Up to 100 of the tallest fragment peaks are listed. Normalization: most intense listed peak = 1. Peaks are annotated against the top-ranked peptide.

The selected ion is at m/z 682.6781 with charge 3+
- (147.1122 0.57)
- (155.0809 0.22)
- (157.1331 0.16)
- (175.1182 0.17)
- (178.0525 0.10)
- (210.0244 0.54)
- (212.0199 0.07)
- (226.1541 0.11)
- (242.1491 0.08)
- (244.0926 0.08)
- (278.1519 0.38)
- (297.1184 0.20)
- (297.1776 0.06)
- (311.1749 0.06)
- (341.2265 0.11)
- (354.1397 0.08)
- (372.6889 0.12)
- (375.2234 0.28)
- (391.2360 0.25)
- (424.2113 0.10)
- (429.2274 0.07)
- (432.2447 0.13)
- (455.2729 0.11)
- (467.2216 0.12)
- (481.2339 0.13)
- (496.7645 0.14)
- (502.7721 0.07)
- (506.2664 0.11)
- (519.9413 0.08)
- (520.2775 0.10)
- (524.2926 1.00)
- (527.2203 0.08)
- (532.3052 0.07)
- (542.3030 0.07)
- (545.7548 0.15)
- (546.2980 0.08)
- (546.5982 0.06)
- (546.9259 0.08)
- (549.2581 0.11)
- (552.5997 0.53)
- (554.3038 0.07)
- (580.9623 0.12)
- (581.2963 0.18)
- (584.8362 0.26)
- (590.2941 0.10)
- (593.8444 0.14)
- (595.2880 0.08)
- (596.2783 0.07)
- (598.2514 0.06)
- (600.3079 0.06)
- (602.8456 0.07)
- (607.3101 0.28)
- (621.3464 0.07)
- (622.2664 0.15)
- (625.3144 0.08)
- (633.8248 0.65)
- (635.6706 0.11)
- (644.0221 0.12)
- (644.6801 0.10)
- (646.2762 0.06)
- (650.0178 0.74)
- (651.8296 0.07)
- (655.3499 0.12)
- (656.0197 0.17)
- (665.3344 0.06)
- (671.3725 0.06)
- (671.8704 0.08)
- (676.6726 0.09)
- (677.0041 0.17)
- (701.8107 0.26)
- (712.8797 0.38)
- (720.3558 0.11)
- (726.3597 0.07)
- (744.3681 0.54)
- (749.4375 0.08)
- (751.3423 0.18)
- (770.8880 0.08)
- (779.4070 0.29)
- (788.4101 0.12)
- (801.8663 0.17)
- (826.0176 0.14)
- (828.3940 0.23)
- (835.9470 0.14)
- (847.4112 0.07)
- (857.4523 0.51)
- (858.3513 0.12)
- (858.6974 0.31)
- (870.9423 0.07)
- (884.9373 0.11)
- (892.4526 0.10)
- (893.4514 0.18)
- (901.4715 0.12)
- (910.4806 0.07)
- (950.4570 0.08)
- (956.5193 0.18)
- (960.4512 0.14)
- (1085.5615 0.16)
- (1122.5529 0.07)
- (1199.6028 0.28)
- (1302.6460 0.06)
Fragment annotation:
  147.1122 y1 +K
  278.1519 y2 +M
  391.2360 y3 +I
  506.2664 y4 +D
  607.3101 y5 +T
  744.3681 y6 +H
  372.6889 y6++
  857.4523 y7 +L
  429.2274 y7++
  956.5193 y8 +V
  1085.5615 y9 +E
  1199.6028 y10 +N
  600.3079 y10++
  712.8797 y12++ +PK
  341.2265 b3 +ALR
  455.2729 b4 +N
  622.2664 b5 +S(ph)
  847.4112 b7 +PK
  424.2113 b7++
  481.2339 b8++ +N
  545.7548 b9++ +E
  595.2880 b10++ +V
  1302.6460 b11 +L
  651.8296 b11++
  720.3558 b12++ +H
  770.8880 b13++ +T
  828.3940 b14++ +D
  884.9373 b15++ +I
  950.4570 b16++ +M
  726.3597 y6-H2O
  655.3499 y11-H2O++
  524.2926 b5-H3PO4
  621.3464 b6-H3PO4
  311.1749 b6-H3PO4++
  749.4375 b7-H3PO4
  375.2234 b7-H3PO4++
  432.2447 b8-H3PO4++
  496.7645 b9-H3PO4++
  546.2980 b10-H3PO4++
  602.8456 b11-H3PO4++
  671.3725 b12-H3PO4++
  779.4070 b14-H3PO4++
  835.9470 b15-H3PO4++
  901.4715 b16-H3PO4++
  157.1331 a2
  650.0178 precursor-H3PO4+++
  676.6726 precursor-H2O+++
  677.0041 precursor-NH3+++
  226.1541 internal PK
  244.0926 internal NE
  354.1397 internal HTD
  467.2216 internal LHTD
  671.8704 b12-H3PO4++ isotope
Suggested sequence: ALRNS(ph)PKNEVLHTDIMK [99%]
Modified residues: phosphorylation on S5
Error: -0.2 ppm
Matched intensity: 59%
Cleavages seen: 13 of 16
From protein: BRD4-interacting chromatin-remodeling complex-associated protein-like (Bicral, Q8CHH5)
Species: Mus musculus
Residues whose order the peaks leave open: A1-R3, P6-K7

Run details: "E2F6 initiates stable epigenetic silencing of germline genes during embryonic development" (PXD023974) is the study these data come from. The biological material was derived from Mus musculus. Experimental condition: strain: E14TG2a embryonic stem cells; material: nuclear extract; genotype: control (no tagged E2F6); treatment: anti-HA immunoprecipitation. The instrument used was Q Exactive Plus.